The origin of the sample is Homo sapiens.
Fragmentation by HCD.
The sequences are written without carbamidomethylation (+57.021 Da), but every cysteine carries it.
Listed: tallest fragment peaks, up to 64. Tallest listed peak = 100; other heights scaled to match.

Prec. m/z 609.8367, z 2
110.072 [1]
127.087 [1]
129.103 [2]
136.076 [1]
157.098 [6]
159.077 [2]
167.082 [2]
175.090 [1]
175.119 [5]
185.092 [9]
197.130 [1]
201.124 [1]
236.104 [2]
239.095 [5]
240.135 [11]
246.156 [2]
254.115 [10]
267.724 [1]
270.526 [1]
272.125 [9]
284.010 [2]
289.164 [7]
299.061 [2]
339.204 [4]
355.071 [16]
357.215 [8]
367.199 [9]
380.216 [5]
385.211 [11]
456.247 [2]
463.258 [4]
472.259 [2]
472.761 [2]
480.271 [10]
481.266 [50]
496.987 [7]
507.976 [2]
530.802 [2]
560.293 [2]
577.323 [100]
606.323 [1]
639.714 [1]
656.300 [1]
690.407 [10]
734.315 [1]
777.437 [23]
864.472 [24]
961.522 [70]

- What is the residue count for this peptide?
  A total of 12 residues.

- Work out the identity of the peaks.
  175.119 = y1+, 246.156 = y2+, 480.271 = y4+, 577.323 = y5+, 690.407 = y6+, 777.437 = y7+, 864.472 = y8+, 961.522 = y9+, 481.266 = y9++, 530.802 = y10++, 159.077 = b2+, 560.293 = y5-NH3+, 380.216 = y7-H2O++, 472.259 = y9-H2O++, 240.135 = b3-H2O+, 157.098 = internal PS-CO, 167.082 = internal PS-H2O, 185.092 = internal PS, 197.130 = internal VP, 201.124 = internal SL, 254.115 = internal PSS-H2O, 272.125 = internal PSS, 385.211 = internal PSSL, 110.072 = imm. H, 472.761 = y9-H2O++ isotope

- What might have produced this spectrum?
  ASVPSSLPPHAR [99%]